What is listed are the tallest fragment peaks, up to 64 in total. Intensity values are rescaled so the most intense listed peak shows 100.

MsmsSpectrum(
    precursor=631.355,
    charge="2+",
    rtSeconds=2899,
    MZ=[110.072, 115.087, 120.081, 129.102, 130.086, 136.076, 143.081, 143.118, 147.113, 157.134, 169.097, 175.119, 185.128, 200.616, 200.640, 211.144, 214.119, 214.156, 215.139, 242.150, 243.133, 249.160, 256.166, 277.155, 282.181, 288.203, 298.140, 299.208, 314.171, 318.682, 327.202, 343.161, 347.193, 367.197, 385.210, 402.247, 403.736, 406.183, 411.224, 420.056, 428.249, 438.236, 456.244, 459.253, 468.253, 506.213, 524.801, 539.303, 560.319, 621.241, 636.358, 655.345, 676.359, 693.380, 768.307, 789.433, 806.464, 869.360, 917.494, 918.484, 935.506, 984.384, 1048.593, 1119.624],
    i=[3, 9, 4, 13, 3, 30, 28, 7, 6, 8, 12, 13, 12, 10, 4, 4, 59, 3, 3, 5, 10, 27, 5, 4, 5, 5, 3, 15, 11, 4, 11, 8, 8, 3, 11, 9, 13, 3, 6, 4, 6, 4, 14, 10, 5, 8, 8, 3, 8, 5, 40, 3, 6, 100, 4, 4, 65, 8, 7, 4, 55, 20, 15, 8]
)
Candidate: AAALELGPHNIR
ID confidence: very strong, 99%
Mods: none
Elemental formula: C55H92N18O16
Matched intensity: 74%
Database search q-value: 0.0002
From protein: Death domain-containing protein (GEV33_011212, A0A8J6L931)
Species: Tenebrio molitor
Neutral mass: 1260.695 Da
Fragment ions: imm. H at 110.07; a2 at 115.09; b2 at 143.08; int. AL-CO at 157.13; y1 at 175.12; int. AL at 185.13; b3 at 214.12; int. LE-CO at 215.14; int. LE at 243.13; int. AAL at 256.17; y2 at 288.20; a4 at 299.21; int. ALE at 314.17; b4 at 327.20; y6++ at 347.19; int. AALE at 385.21; y3 at 402.25; y7++ at 403.74; int. GPHN at 406.18; a5 at 428.25; b5-H2O at 438.24; b5 at 456.24; y8-H2O++ at 459.25; y8++ at 468.25; y9++ at 524.80; y4 at 539.30; y10++ at 560.32; y5 at 636.36; y6-NH3 at 676.36; y6 at 693.38; y7-NH3 at 789.43; y7 at 806.46; y8-H2O at 917.49; y8-NH3 at 918.48; y8 at 935.51; y9 at 1048.59; y10 at 1119.62

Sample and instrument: Source species: Tenebrio molitor. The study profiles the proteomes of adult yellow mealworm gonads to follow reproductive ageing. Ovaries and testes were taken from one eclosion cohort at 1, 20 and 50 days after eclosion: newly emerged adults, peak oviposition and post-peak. Recorded for this sample: material: ovary; time: 1 days post-eclosion. Proteolysis: trypsin. These are HCD spectra acquired on Q Exactive HF.